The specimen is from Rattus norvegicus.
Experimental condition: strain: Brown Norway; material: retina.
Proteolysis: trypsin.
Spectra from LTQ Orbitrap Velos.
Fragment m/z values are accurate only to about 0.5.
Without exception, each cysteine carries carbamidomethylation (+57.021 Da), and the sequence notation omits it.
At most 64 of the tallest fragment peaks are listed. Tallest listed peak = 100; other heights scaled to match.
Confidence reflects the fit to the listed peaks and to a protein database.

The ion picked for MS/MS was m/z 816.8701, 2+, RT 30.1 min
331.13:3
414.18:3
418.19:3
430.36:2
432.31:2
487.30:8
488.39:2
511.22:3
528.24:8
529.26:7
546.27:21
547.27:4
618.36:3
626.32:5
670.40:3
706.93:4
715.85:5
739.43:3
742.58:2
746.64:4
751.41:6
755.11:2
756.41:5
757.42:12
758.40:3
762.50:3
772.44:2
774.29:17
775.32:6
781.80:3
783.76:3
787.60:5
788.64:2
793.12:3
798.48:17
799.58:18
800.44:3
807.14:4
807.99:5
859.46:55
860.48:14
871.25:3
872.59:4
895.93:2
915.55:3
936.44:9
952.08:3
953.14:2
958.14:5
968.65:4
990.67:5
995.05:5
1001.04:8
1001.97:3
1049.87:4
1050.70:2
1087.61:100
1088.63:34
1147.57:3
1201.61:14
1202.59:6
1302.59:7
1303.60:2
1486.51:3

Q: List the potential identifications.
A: MAQTNPMPGSMGPWK, 99%

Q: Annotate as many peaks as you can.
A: 331.13 [b_3], 414.18 [b_4-H2O], 432.31 [b_4], 487.30 [y_4], 488.39 [y_4 13C], 528.24 [b_5-H2O], 546.27 [b_5], 547.27 [b_5 13C], 618.36 [y_5], 626.32 [b_6-NH3], 715.85 [y_13²⁺], 751.41 [y_14²⁺], 756.41 [b_7-H2O], 757.42 [b_7-NH3], 758.40 [b_7-NH3 13C], 762.50 [y_7], 774.29 [b_7], 775.32 [b_7 13C], 807.99 [precursor-H2O²⁺], 859.46 [y_8], 860.48 [y_8 13C], 1087.61 [y_10], 1088.63 [y_10 13C], 1201.61 [y_11], 1202.59 [y_11 13C], 1302.59 [y_12], 1303.60 [y_12 13C]

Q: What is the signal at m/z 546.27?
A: mz=546.27; ion=b_5; description=the first 5 residues (MAQTN), charge 1+

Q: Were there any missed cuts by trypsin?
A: No missed cleavages.

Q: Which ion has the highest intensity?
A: It is y_10 at m/z 1087.61: the last 10 residues (PMPGSMGPWK), charge 1+.

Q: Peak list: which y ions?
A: y4, y5, y7, y8, y10, y11, y12, y13 and y14.